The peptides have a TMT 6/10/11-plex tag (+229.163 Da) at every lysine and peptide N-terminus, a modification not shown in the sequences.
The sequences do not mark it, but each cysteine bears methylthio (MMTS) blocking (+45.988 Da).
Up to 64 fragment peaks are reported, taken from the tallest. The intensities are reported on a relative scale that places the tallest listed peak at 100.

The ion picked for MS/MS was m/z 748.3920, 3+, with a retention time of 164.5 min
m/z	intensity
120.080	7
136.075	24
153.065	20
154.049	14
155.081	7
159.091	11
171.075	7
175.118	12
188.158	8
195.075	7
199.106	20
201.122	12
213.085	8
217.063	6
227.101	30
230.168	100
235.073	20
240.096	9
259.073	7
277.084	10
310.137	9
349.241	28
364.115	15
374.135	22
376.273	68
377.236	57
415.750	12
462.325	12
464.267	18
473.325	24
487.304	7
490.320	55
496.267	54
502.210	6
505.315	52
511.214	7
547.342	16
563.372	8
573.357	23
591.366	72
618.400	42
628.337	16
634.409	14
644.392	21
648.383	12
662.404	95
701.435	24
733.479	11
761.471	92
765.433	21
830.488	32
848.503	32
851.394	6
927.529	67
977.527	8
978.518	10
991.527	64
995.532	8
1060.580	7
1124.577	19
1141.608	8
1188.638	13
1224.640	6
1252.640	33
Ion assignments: imm(F) 120.080, internal PE-CO 199.106, internal SM[Oxidation]-H2O 217.063, internal PE 227.101, cleaved tag 230.168, internal SM[Oxidation] 235.073, internal M[Oxidation]E-H2O 259.073, internal M[Oxidation]E 277.084, a1 349.241, internal SM[Oxidation]E 364.115, internal PEM[Oxidation] 374.135, y1 376.273, b1 377.236, a2 462.325, y6-CH4SO^2 464.267, y2-H2O 487.304, b2 490.320, y6^2 496.267, y2 505.315, a3 563.372, b3-H2O 573.357, b3 591.366, y3 618.400, a4 634.409, b4-H2O 644.392, b4 662.404, y4-CH4SO 701.435, a5 733.479, b5 761.471, y4 765.433, b6-H2O 830.488, b6 848.503, y6-CH4SO 927.529, b7-H2O 977.527, y6 991.527, b7 995.532, b8-CH4SO 1060.580, b8 1124.577, b9-CH4SO 1188.638, a9 1224.640, b9 1252.640
Assignment: FLTAVSM[Oxidation]EQPEM[Oxidation]LEK, 99%
PTMs: oxidation on M7 and oxidation on M12
Molecular formula: C93[13C]8H165N19[15N]2O31S2
Monoisotopic mass: 2242.1631 Da
Mass error: -4.0 ppm
Protein's organism: Rattus norvegicus
Precursor neutral mass: 2242.154 Da
Order not fixed by the main ion series: P10-E11

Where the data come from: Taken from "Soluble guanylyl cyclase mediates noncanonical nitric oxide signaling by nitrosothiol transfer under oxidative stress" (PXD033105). Species in the dataset: Mus musculus and Rattus norvegicus. The protease here was trypsin. Data were collected on Q Exactive HF.